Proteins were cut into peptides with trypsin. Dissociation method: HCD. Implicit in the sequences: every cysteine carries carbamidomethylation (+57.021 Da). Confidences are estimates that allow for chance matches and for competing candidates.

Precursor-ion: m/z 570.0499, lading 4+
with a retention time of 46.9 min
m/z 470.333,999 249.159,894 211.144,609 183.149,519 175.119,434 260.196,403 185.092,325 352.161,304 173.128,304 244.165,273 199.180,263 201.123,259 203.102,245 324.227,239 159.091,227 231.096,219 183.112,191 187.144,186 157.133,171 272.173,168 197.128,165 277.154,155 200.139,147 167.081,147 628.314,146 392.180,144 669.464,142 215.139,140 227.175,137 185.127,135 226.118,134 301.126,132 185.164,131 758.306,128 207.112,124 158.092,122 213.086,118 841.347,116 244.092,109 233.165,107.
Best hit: none found
Precursor neutral mass: 2276.170 Da